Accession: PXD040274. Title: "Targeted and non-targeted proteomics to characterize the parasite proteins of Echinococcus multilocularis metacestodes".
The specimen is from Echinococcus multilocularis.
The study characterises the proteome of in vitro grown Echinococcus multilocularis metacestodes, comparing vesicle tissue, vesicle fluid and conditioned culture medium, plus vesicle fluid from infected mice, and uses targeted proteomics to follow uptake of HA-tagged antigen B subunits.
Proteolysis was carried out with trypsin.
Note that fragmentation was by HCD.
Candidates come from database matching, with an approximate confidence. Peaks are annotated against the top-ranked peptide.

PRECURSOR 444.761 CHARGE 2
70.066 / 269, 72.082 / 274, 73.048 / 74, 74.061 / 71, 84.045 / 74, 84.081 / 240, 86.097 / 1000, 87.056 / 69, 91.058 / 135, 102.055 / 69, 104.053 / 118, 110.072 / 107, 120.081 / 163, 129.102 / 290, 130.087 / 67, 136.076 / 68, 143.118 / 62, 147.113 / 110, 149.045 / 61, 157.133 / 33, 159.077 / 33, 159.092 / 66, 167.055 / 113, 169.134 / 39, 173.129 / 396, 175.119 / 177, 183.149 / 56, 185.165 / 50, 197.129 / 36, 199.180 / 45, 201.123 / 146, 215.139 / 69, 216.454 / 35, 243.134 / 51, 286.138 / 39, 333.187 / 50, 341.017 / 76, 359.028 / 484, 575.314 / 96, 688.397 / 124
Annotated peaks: 175.12 [y1 +R] | 333.19 [y3 +GT] | 575.31 [y5 +EL] | 688.40 [y6 +L] | 201.12 [b2 +SL] | 173.13 [a2] | 74.06 [imm. T] | 84.05 [imm. E-H2O] | 86.10 [imm. L/I] | 102.06 [imm. E]
Candidate sequences:
  SLLELGTR, very strong, 99%
Chemical formula: C38H69N11O13; Calculated mass: 887.5076 Da; Backbone bonds with an ion: 4 of 7; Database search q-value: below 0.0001; Source protein: WW domain binding protein 2 (EmuJ_000689500, A0A068YAR9); Protein's organism: Echinococcus multilocularis; Observed mass: 887.507 Da; Stretches of unproven order: S1-L2, E4-L5, G6-T7